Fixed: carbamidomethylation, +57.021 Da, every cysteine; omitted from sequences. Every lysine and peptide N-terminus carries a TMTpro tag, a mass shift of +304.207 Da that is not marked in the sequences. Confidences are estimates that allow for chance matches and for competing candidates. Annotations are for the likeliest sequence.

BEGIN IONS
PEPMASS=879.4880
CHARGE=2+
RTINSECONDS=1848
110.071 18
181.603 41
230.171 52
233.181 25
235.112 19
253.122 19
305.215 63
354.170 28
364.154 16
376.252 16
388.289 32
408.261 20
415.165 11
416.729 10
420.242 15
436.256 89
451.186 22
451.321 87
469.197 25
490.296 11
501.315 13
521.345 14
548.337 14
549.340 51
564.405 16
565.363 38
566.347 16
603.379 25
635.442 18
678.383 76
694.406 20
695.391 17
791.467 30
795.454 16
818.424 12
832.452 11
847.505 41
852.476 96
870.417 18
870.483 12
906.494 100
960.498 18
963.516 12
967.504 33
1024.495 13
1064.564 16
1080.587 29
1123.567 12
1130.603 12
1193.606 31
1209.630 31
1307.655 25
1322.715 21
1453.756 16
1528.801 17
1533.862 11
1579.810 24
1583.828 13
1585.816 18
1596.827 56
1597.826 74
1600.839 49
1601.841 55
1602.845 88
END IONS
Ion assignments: 451.321 [y1], 565.363 [y2], 694.406 [y3], 795.454 [y4], 852.476 [y5], 967.504 [y6], 1080.587 [y7], 1209.630 [y8], 1322.715 [y9], 436.256 [b1], 549.340 [b2], 678.383 [b3], 791.467 [b4], 906.494 [b5], 963.516 [b6], 1064.564 [b7], 1193.606 [b8], 1307.655 [b9], 548.337 [y2-NH3], 408.261 [a1], 521.345 [a2], 870.483 [parent-H2O^2], 305.215 [intact tag]
Assignment: MIELDGTENK
Confidence: tentative
Not ruled out: MLELDGTENK (tentative)
Measured neutral mass: 1756.961 Da

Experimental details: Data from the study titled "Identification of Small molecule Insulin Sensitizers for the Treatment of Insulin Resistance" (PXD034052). Derived from Mus musculus. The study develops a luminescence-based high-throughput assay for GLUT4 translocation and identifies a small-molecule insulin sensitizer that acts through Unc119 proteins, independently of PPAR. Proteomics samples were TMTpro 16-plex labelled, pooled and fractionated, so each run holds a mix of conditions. Recorded for this sample: multiplex: pooled TMTpro-16plex channels of mixed experimental conditions. The digest was prepared with trypsin. Instrument = Orbitrap Eclipse; fragmentation = HCD.